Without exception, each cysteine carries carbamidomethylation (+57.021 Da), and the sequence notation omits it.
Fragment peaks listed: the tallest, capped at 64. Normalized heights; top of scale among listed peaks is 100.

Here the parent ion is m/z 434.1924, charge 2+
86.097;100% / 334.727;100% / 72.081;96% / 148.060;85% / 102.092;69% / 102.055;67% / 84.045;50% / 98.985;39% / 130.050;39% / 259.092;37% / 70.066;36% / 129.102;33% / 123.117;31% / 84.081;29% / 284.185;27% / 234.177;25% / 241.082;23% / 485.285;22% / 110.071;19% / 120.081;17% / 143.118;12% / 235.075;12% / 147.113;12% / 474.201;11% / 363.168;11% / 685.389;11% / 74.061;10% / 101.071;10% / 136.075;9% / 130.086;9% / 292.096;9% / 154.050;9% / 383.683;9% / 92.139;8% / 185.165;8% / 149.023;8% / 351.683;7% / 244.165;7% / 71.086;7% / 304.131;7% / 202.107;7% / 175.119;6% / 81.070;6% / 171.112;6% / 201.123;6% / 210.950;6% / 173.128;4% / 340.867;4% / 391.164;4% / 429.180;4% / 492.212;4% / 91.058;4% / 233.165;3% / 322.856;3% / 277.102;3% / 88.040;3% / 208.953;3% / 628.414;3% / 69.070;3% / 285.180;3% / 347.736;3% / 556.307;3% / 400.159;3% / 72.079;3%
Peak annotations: 148.060 y1 +E | 277.102 y2 +E | 235.075 b2 +SM(+15.99) | 292.096 b3 +G | 391.164 b4 +V | 492.212 b5 +T | 130.050 y1-H2O | 259.092 y2-H2O | 474.201 b5-H2O | 363.168 a4 | 304.131 int. M(+15.99)GV | 72.081 Imm-V | 74.061 Imm-T | 84.045 Imm-E-H2O | 102.055 Imm-E
Top hit: SM(+15.99)GVTVEE 0.99
Elemental formula: C34H58N8O16S
Matched intensity: 36%
Bonds covered: 6 of 7
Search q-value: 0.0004
Species: Roseburia intestinalis
Measured neutral mass: 866.370 Da

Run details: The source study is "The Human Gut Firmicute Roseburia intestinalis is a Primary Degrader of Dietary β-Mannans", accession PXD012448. The sample analysed here came from Roseburia intestinalis L1-82. Conditions of this sample: strain: L1-82; genome: PRJNA30005; medium: YCFA with 0.5% glucose; time: mid-exponential phase. Protease: trypsin. MS2 spectra: HCD, acquired on Q Exactive.